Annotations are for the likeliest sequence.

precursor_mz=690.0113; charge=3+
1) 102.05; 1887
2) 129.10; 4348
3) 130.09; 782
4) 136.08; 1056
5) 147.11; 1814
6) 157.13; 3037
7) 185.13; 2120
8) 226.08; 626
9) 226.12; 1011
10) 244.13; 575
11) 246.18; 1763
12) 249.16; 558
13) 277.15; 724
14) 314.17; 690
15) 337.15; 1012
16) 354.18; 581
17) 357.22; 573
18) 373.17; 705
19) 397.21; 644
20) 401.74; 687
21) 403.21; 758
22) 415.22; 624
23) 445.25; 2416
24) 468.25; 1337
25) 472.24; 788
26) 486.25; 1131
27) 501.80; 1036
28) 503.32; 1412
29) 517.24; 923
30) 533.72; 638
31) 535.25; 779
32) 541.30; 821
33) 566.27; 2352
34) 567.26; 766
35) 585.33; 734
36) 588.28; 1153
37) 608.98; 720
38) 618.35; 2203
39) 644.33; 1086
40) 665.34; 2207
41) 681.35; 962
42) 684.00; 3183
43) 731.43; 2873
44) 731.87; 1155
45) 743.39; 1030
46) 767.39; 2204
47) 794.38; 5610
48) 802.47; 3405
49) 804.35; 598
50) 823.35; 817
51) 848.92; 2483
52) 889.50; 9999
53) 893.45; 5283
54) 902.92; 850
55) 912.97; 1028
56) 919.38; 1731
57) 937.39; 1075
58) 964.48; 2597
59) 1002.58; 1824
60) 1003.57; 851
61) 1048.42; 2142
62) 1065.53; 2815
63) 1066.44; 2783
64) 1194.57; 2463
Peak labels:
mz,ion
102.05,a(1)+
129.10,y(1)-H2O+
130.09,y(1)-NH3+
136.08,immonium Y
147.11,y(1)+
226.08,b(2)-H2O+
244.13,internal DK
246.18,y(2)+
357.22,y(3)-H2O+
401.74,y(7)++
445.25,y(8)++
472.24,internal DKEV
501.80,y(9)++
503.32,y(4)+
517.24,b(4)-H2O+
533.72,b(9)++
535.25,b(4)+
588.28,b(5)-H2O+
608.98,y(16)+++
618.35,y(5)+
681.35,y(12)++
684.00,precursor-H2O+++
731.43,y(6)+
731.87,y(13)++
767.39,y(14)++
802.47,y(7)+
804.35,b(7)-H2O+
848.92,y(15)++
889.50,y(8)+
902.92,b(16)-H2O++
912.97,y(16)++
919.38,b(8)-H2O+
937.39,b(8)+
1002.58,y(9)+
1048.42,b(9)-H2O+
1066.44,b(9)+
Interpretation: ENKYATDDEISAIDKEVK
Assignment confidence: 99%
Mods: none
Elemental formula: C88H142N22O35
Monoisotopic mass: 2067.0008 Da
Mass error: +5.4 ppm
Matched intensity: 59%
Organism: Cellulophaga lytica
Order not shown by the fragments: E1-N2, K15-E16
Probable co-eluting peptide: AIETAVEVYNNR, 2+, precursor 689.85. Ions: b(2)+ 185.13, b(3)+ 314.17, y(3)+ 403.21, b(4)+ 415.22, b(5)+ 486.25, y(4)+ 566.27, b(6)+ 585.33, y(5)+ 665.34, y(6)+ 794.38, y(7)+ 893.45, y(8)+ 964.48, y(9)+ 1065.53, y(10)+ 1194.57

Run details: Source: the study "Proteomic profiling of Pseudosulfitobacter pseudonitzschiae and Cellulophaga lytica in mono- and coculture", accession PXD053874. Organisms in this study: Cellulophaga lytica and Pseudosulfitobacter pseudonitzschiae. Recorded for this sample: material: cells from agar colonies; medium: RMAR agar (1.2% agar). The digest was prepared with trypsin. MS2 spectra: HCD, acquired on Orbitrap Exploris 480.